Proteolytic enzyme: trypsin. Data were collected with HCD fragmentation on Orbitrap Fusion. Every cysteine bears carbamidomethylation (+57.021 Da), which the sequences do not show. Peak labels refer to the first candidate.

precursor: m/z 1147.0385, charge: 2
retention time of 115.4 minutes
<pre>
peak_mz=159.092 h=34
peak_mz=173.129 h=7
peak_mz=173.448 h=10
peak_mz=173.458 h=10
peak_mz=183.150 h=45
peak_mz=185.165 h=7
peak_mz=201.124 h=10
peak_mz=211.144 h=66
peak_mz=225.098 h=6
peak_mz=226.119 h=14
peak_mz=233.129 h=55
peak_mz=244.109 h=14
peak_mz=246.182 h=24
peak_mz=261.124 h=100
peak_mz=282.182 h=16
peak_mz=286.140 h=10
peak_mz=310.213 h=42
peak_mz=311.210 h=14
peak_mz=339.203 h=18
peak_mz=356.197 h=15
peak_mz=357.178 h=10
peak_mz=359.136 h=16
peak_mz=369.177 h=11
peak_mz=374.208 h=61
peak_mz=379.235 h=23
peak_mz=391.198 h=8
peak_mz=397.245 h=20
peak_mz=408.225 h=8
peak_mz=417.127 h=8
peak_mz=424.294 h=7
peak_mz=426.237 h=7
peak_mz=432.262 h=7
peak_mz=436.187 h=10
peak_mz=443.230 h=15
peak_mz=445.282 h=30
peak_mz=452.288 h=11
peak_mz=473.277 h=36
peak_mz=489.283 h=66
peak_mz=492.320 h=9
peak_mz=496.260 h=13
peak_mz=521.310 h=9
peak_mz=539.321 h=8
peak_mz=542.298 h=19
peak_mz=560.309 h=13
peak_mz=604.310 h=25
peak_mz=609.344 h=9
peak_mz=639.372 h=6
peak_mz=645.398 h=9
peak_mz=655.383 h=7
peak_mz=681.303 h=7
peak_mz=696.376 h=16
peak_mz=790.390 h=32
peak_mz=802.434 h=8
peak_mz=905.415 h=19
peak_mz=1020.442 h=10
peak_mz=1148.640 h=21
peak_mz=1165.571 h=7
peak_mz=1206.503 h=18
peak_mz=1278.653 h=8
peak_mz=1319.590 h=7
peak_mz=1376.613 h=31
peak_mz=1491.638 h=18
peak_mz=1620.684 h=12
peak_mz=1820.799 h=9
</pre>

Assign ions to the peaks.
  246.182 y2
  432.262 y3
  489.283 y4
  604.310 y5
  790.390 y6
  905.415 y7
  1020.442 y8
  1206.503 y10
  1319.590 y11
  1376.613 y12
  1491.638 y13
  1620.684 y14
  1820.799 y16
  261.124 b2
  374.208 b3
  473.277 b4
  560.309 b5
  802.434 b7
  356.197 b3-H2O
  542.298 b5-H2O
  655.383 b6-H2O
  233.129 a2
  445.282 a4
  173.129 int. SI-CO
  183.150 int. PI-CO
  201.124 int. SI
  211.144 int. PI
  244.109 int. GW
  286.140 int. DGL
  310.213 int. PIV
  357.178 int. GLGE
  359.136 int. WDG
  397.245 int. PIVS
  417.127 int. GEDD
  639.372 int. PIVSIE
  159.092 Imm-W

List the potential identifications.
YPIVSIEDGLGEDDWDGWVK
Match probability: 99%
Runners-up: none in contention

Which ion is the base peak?
m/z 261.124 is due to b2, that is, the first 2 residues (YP), charge 1+.

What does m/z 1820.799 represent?
Ion: y16. m/z: 1820.799. Corresponds to the last 16 residues (SIEDGLGEDDWDGWVK), charge 1+.

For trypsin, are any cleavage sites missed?
None.